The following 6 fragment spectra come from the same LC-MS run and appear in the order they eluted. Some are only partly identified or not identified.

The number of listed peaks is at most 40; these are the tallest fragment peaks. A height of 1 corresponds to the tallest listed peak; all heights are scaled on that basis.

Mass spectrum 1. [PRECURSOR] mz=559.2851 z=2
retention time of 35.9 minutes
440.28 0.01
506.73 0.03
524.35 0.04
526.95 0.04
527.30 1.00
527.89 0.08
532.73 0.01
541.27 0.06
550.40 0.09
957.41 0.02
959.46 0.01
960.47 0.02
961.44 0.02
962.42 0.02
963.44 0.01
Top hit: [TMTpro]-YM[Oxidation]GPSSR
Certainty: tentative, 60%
Matched peaks: 440.28 -> a1; 550.40 -> p-H2O++

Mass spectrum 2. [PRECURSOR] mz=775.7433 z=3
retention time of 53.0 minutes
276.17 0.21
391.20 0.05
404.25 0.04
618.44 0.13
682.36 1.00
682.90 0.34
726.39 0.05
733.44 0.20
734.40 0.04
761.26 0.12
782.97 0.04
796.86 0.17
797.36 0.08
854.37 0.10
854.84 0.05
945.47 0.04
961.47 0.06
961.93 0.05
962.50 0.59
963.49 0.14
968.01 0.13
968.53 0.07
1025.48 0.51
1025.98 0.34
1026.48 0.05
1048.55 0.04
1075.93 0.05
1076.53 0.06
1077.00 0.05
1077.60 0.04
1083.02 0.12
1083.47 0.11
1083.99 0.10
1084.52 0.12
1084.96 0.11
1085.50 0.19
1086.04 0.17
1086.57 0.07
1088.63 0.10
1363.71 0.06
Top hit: [TMTpro]-VVDDNDGK[TMTpro]LPTGDDTR
Certainty: firm, 99%
Calculated mass: 2324.2105 Da | Cleavages seen: 9 of 15 | Source protein: Branched-chain amino acid ABC transporter, amino acid-binding protein (KY5_1964, A0A291Q5U5)
Matched peaks: 276.17 -> y2; 391.20 -> y3; 761.26 -> y7; 1363.71 -> y10; 682.36 -> y10++; 796.86 -> y12++; 854.37 -> y13++; 961.47 -> y15++; 404.25 -> b1; 618.44 -> b3; 733.44 -> b4; 962.50 -> b6; 726.39 -> b8++; 782.97 -> b9++; 968.01 -> b13++; 1025.48 -> b14++; 1076.53 -> b15++; 945.47 -> b6-NH3; 734.40 -> b4 isotope; 963.49 -> b6 isotope

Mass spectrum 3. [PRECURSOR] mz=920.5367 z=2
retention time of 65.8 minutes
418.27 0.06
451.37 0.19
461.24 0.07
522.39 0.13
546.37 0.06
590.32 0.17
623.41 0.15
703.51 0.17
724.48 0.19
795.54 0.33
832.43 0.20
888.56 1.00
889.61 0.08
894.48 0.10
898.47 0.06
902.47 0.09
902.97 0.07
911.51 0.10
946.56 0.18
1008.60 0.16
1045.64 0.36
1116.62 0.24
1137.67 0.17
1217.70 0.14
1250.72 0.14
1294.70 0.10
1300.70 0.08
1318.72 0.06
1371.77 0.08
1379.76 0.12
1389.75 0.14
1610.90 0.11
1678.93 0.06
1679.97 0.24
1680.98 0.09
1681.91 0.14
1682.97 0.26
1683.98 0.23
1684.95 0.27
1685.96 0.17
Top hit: [TMTpro]-GVEIENVATTAK[TMTpro]
Certainty: firm, 99%
Calculated mass: 1839.0599 Da | Cleavages seen: 10 of 11 | Source protein: 3-phosphoshikimate 1-carboxyvinyltransferase (aroA, A0ABY3WGB8)
Matched peaks: 451.37 -> y1; 522.39 -> y2; 623.41 -> y3; 724.48 -> y4; 795.54 -> y5; 894.48 -> y6; 1008.60 -> y7; 1137.67 -> y8; 1250.72 -> y9; 1379.76 -> y10; 461.24 -> b2; 590.32 -> b3; 703.51 -> b4; 832.43 -> b5; 946.56 -> b6; 1045.64 -> b7; 1116.62 -> b8; 1217.70 -> b9; 1318.72 -> b10; 1389.75 -> b11; 1300.70 -> b10-H2O; 1371.77 -> b11-H2O; 911.51 -> p-H2O++

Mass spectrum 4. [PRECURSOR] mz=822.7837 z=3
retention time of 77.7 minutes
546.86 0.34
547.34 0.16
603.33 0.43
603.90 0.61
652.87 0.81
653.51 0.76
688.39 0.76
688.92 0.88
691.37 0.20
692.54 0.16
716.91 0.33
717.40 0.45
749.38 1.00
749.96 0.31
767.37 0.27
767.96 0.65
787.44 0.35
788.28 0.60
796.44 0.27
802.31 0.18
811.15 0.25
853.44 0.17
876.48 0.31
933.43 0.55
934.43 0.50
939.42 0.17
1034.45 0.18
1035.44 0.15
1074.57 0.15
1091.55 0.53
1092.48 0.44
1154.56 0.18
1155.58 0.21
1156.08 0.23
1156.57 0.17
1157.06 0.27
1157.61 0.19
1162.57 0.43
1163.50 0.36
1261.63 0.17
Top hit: [TMTpro]-GRGDALAFLVAGTGGGATGTGTVR
Certainty: good, 90%
Calculated mass: 2465.3311 Da | Cleavages seen: 8 of 23 | Source protein: Acylhydrolase (KY5_6656c, A0A291QJN2)
Matched peaks: 691.37 -> y7; 876.48 -> y10; 933.43 -> y11; 1034.45 -> y12; 1091.55 -> y13; 1162.57 -> y14; 1261.63 -> y15; 603.33 -> b9++; 652.87 -> b10++; 717.40 -> b12++; 767.37 -> b13++; 796.44 -> b14++; 939.42 -> b18++; 802.31 -> y9-NH3; 1074.57 -> b8-H2O; 547.34 -> a3; 853.44 -> y19++ or b16++; 1035.44 -> y12 isotope; 1092.48 -> y13 isotope; 1163.50 -> y14 isotope

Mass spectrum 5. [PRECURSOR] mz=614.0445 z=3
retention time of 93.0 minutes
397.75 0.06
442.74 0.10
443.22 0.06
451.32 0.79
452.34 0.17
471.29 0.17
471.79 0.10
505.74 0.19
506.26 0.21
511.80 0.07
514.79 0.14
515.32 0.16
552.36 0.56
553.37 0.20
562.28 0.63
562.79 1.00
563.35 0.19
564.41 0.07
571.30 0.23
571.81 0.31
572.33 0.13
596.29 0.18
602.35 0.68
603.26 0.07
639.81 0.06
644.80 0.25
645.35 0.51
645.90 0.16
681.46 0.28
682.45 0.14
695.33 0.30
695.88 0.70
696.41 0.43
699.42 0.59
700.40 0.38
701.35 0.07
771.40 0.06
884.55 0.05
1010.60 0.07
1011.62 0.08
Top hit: [TMTpro]-LNAPALGSLFTK[TMTpro]
Certainty: firm, 99%
Calculated mass: 1839.1115 Da | Cleavages seen: 7 of 11 | Source protein: Decarboxylase (KY5_2967c, A0A291Q925)
Matched peaks: 451.32 -> y1; 552.36 -> y2; 699.42 -> y3; 771.40 -> b5; 884.55 -> b6; 442.74 -> b6++; 471.29 -> b7++; 514.79 -> b8++; 571.81 -> b9++; 645.35 -> b10++; 695.88 -> b11++; 681.46 -> y3-H2O; 1010.60 -> b8-H2O; 1011.62 -> b8-NH3; 505.74 -> b8-H2O++; 452.34 -> y1 isotope; 553.37 -> y2 isotope; 682.45 -> y3-H2O isotope

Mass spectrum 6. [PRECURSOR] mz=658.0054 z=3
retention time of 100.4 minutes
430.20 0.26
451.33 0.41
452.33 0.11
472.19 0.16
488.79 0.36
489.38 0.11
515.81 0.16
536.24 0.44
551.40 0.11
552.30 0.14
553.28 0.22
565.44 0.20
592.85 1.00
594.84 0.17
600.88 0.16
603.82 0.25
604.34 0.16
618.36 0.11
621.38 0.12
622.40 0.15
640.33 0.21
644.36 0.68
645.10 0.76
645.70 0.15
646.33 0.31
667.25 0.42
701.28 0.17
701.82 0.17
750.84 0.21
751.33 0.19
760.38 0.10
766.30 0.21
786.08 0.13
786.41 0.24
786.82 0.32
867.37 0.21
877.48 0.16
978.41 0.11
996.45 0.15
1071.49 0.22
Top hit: [TMTpro]-TWVSVVETVDDFDR
Certainty: good, 90%
Calculated mass: 1970.9910 Da | Cleavages seen: 6 of 13 | Source protein: Uncharacterized protein (KY5_5218, A0A291QFE4)
Matched peaks: 552.30 -> y4; 667.25 -> y5; 766.30 -> y6; 867.37 -> y7; 996.45 -> y8; 877.48 -> b5; 488.79 -> b6++; 553.28 -> b7++; 603.82 -> b8++; 760.38 -> b4-H2O; 594.84 -> b8-H2O++; 644.36 -> b9-H2O++; 701.82 -> b10-H2O++

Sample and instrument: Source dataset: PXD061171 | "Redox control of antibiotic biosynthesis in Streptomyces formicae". The sample comes from Streptomyces formicae. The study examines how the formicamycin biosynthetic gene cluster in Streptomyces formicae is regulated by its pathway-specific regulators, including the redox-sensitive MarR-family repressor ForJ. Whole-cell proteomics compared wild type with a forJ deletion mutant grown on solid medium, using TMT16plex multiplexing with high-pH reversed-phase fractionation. Sample conditions: material: whole-cell biomass; medium: SFM agar; time: 5 days growth. Enzyme: trypsin. Tandem mass spectra were obtained on Orbitrap Eclipse by means of CID fragmentation. Fragment m/z values are accurate only to about 0.5.